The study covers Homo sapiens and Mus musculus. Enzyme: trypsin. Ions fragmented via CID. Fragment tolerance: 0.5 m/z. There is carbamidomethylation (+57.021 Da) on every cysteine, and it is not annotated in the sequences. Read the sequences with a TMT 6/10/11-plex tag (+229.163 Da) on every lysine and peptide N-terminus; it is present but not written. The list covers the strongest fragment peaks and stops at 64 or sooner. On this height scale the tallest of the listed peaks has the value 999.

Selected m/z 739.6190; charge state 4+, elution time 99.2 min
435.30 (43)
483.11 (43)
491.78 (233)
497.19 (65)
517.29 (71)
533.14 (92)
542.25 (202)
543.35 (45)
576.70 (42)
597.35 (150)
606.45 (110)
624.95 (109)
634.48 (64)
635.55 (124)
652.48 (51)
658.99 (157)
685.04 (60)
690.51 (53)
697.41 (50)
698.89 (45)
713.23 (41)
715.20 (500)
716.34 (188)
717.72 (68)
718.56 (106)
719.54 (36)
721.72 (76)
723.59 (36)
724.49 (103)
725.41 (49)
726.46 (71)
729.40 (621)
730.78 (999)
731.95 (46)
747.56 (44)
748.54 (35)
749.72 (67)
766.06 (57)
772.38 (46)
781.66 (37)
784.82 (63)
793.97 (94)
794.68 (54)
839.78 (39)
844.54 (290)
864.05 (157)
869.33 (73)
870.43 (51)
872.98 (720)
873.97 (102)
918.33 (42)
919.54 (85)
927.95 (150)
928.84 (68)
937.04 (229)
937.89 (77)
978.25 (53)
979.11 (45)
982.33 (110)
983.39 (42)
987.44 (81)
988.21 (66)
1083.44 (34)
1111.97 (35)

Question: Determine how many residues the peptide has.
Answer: Residues: 27.

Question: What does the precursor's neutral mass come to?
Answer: The neutral mass is 2954.447 Da, from (m/z − 1.00728) × 4.

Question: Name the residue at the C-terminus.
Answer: Arginine (R).

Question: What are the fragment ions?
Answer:
918.33: y8+
729.40: y14++
793.97: y15++
844.54: y16++
872.98: y17++
937.04: y18++
624.95: y18+++
987.44: y19++
715.20: b5+
869.33: b7+
982.33: b8+
491.78: b8++
542.25: b9++
927.95: y18-H2O++
658.99: y5+ or y19+++
716.34: b5+ isotope
870.43: b7+ isotope
983.39: b8+ isotope

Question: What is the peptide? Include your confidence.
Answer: AESPTPGLTQGTEPGAGQEGAMFVHTR, almost certain

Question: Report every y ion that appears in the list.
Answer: y8, y14, y15, y16, y17, y18 and y19.

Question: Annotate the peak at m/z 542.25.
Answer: mz=542.25; ion=b9++; description=the first 9 residues (AESPTPGLT), charge 2+

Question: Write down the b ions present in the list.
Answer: b5, b7, b8 and b9.

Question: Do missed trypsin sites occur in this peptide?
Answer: There are none.